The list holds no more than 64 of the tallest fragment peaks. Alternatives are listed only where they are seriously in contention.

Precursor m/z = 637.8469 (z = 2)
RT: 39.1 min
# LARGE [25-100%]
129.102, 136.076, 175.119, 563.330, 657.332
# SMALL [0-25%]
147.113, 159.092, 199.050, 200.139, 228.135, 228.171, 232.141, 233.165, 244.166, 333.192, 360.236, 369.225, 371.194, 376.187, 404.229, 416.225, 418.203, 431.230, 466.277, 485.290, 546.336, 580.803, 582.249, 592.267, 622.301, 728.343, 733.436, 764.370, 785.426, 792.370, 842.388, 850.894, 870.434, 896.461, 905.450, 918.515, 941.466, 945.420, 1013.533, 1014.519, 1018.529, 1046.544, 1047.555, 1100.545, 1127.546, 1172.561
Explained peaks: 175.12 = y1, 200.14 = a2, 228.14 = b2, 369.23 = y3, 466.28 = y4, 563.33 = y5, 582.25 = b6-NH3, 733.44 = y7, 918.52 = y9, 1047.56 = y10
Matches:
* LNEGQGLPPPPR (prob. 99%)
Mods: none | Elemental formula: C56H91N17O17 | Precursor mass error: +1.1 ppm | Bonds covered: 7 of 11 | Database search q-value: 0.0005 | Species: Mus musculus | Stretches of unproven order: L1-N2, G4-Q5, G6-L7

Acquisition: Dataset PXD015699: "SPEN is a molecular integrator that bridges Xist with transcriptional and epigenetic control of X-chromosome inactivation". The biological source of the sample is Mus musculus. Conditions of this sample: material: nuclear extract; extract: GFP-trap immunoprecipitate. Proteins were proteolysed with trypsin. The fragmentation method was HCD, and the measurements were made on Q Exactive HF-X.